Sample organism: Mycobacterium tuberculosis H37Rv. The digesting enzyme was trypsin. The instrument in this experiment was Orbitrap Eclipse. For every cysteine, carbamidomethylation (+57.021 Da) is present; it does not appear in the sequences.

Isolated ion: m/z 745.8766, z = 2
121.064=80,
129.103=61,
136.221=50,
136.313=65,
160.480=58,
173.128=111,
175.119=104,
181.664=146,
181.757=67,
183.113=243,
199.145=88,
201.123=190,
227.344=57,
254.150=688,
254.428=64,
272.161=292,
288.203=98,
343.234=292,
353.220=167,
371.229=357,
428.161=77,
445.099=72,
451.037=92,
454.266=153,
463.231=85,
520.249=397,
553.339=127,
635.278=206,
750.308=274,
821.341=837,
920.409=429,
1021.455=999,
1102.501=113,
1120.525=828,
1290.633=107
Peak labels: 175.12 [y1 +R]; 463.23 [y5]; 520.25 [y6 +G]; 635.28 [y7 +D]; 750.31 [y8 +D]; 821.34 [y9 +A]; 920.41 [y10 +V]; 1021.46 [y11 +T]; 1120.53 [y12 +V]; 1290.63 [y14 +AV]; 201.12 [b2 +VT]; 272.16 [b3 +A]; 371.23 [b4 +V]; 183.11 [b2-H2O]; 254.15 [b3-H2O]; 353.22 [b4-H2O]; 553.34 [b6-H2O]; 173.13 [a2]; 343.23 [a4]; 199.15 [VV internal]
Likeliest peptide: VTAVVTVADDGGSSGR
Conf.: 99%
Other candidates: none
Mods: none | Precursor error: +0.9 ppm | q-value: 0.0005 | Protein: Putative gluconeogenesis factor (Rv1422, P9WMU5) | Position in protein: 28-43 | Protein's organism: Mycobacterium tuberculosis | Measured neutral mass: 1489.739 Da | Cleavage: one end was not made by the enzyme | Residues the ladder does not order: V1-T2, G12-G15